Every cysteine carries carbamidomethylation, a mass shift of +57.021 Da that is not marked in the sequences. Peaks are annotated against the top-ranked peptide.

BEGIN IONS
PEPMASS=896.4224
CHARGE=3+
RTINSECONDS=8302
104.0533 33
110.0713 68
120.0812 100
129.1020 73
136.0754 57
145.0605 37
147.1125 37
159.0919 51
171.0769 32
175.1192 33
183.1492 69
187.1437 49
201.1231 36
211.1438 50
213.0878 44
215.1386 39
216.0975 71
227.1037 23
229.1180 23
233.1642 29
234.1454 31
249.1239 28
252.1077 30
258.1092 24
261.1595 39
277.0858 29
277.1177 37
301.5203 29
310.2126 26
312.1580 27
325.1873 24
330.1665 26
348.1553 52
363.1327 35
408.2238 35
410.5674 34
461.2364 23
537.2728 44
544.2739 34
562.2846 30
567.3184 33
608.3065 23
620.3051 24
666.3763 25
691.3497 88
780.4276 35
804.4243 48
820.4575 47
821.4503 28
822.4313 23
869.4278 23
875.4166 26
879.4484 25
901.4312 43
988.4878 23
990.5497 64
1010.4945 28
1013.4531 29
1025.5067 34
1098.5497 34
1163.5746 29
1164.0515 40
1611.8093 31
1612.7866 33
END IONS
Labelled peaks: 147.11: y1 +K, 234.15: y2 +S, 567.32: y5 +SFV, 666.38: y6 +V, 780.43: y7 +N, 990.55: y9 +PI, 1611.81: y14, 1098.55: y20 2+, 145.06: b2 +SG, 216.10: b3 +A, 363.13: b4 +M(ox), 129.10: y1-H2O, 325.19: y6-NH3 2+, 691.35: y12-H2O 2+, 252.11: int(GGH), 104.05: immonium M, 110.07: immonium H, 120.08: immonium F
Call: SGAM(ox)EFSVGGHPDDFFPINVSFVSK
Estimated confidence: 90%
PTMs: oxidation on M4; Molecular formula: C122H175N29O38S; Calculated monoisotopic mass: 2686.2374 Da; Mass error: +3.0 ppm; Bond coverage: 11 of 24; Protein: Coatomer subunit delta (DPMN_076445, A0A9D3YJ31); Observed mass: 2686.245 Da

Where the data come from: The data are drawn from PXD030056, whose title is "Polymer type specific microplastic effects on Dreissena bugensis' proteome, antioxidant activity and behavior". Sample species: Dreissena rostriformis bugensis. Digestion: trypsin. What were the spectra measured on? Q Exactive HF-X.